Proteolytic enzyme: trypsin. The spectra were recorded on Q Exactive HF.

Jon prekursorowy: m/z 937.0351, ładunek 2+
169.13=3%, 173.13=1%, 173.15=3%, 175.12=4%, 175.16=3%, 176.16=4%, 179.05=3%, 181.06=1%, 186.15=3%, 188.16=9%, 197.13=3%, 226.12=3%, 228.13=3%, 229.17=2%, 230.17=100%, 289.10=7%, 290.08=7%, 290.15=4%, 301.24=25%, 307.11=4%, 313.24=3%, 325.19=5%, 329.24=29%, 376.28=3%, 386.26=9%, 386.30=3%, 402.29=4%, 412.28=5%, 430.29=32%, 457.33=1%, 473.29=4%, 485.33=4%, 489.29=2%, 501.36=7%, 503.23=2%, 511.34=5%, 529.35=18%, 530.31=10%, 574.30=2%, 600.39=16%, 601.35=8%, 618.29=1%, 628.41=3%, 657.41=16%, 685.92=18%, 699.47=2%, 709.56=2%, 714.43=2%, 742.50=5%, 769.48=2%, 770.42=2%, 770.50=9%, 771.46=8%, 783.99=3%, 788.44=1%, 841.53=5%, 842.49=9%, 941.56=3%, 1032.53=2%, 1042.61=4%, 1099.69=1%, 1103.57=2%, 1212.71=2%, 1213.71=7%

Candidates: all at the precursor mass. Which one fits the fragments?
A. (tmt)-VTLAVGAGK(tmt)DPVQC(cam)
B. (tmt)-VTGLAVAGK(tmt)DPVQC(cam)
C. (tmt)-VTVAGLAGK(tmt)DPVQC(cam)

(tmt)-VTVAGLAGK(tmt)DPVQC(cam), labeled C. Series b and y, matched ions: 12 for A, 13 for B and 15 for C.

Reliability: very strong, 99%
Fragment annotation:
| m/z | ion |
|---|---|
| 169.13 | internal PV-28 |
| 179.05 | y1 |
| 197.13 | internal PV |
| 228.13 | internal VQ |
| 230.17 | tag ion |
| 289.10 | y2-18 |
| 290.08 | y2-17 |
| 301.24 | a1 |
| 307.11 | y2 |
| 325.19 | internal PVQ |
| 329.24 | b1 |
| 402.29 | a2 |
| 412.28 | b2-18 |
| 430.29 | b2 |
| 473.29 | internal K(tmt)D |
| 501.36 | a3 |
| 503.23 | y4 |
| 511.34 | b3-18 |
| 529.35 | b3 |
| 530.31 | internal GK(tmt)D |
| 600.39 | b4 |
| 601.35 | internal AGK(tmt)D |
| 628.41 | b9^2 |
| 657.41 | b5 |
| 685.92 | b10^2 |
| 742.50 | a6 |
| 770.50 | b6 |
| 783.99 | b12^2 |
| 841.53 | b7 |
| 1032.53 | y7 |
| 1103.57 | y8 |